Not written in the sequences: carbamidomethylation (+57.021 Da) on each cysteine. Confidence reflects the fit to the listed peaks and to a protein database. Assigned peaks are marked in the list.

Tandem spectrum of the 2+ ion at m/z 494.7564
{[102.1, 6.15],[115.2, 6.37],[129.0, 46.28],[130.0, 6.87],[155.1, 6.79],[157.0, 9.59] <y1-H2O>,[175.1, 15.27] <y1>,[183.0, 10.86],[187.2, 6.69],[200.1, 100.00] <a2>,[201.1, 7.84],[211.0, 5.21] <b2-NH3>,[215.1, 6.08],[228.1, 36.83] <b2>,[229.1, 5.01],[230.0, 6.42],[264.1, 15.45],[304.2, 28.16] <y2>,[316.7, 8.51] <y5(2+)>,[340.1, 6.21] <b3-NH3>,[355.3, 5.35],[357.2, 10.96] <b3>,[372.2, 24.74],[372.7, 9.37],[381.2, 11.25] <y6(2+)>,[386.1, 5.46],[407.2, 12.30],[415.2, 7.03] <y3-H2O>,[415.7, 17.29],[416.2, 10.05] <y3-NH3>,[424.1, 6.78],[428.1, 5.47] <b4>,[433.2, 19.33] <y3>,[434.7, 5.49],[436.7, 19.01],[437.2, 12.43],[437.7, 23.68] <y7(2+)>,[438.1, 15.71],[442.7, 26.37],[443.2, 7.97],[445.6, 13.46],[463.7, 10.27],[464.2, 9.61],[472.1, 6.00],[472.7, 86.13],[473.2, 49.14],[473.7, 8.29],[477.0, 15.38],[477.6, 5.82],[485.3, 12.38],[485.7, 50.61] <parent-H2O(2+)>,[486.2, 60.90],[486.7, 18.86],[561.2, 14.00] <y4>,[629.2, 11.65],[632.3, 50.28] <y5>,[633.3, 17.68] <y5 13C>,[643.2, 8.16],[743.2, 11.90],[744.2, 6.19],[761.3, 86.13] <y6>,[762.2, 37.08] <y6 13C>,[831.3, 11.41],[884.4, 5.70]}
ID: NLEAKEER
Confidence in the match: very high
Close rivals: none in contention
Molecular formula: C40H69N13O16
Precursor error: -0.3 ppm
From protein: Periplakin (PPL, O60437)
Location: 262-269
Observed mass: 987.498 Da

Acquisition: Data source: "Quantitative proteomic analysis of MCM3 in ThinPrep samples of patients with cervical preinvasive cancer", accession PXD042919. Sample source (organism): Homo sapiens. Protease: trypsin. Expect fragment mass errors of up to 0.5 m/z.